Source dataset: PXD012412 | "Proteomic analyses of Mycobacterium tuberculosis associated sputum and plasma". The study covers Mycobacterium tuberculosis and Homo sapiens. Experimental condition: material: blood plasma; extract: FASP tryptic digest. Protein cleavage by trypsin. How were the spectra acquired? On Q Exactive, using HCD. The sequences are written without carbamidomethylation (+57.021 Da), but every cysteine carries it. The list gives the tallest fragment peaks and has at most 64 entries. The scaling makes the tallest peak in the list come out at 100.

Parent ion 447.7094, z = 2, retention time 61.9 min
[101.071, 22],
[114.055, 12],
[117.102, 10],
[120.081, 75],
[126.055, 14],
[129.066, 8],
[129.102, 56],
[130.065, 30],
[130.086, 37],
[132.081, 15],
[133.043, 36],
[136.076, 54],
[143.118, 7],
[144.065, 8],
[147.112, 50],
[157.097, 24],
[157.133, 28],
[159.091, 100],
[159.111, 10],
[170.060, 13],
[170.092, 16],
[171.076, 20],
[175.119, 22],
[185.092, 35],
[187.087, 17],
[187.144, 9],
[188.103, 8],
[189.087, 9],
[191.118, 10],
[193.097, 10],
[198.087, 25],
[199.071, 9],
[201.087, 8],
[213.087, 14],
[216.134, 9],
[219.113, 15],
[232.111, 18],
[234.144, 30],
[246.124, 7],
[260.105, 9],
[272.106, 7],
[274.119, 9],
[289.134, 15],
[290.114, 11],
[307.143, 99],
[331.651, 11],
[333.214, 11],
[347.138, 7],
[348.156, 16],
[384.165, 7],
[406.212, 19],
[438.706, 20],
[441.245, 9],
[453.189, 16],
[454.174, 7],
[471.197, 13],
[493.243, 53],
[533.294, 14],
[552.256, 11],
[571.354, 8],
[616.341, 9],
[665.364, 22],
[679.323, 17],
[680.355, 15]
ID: QSWSVCK
Confidence in the match: very high
Chemical formula: C38H59N11O12S
Precursor error: -2.6 ppm
Share of listed intensity explained: 46%
Bonds covered: 5 of 6
From protein: Apolipoprotein B-100 (APOB, P04114)
Precursor neutral mass: 893.404 Da
Order not fixed by the main ion series: Q1-S2
Fragment ions:
- y1, 147.112
- y2, 307.143
- y3, 406.212
- y4, 493.243
- y5, 679.323
- y1-H2O, 129.102
- y1-NH3, 130.086
- y2-H2O, 289.134
- y2-NH3, 290.114
- y5-NH3++, 331.651
- b2-H2O, 198.087
- b2-NH3, 199.071
- b3-H2O, 384.165
- b4-H2O, 471.197
- a1, 101.071
- a2, 188.103
- p-H2O++, 438.706
- SVC internal, 347.138
- C(cam) immonium, 133.043
- W immonium, 159.091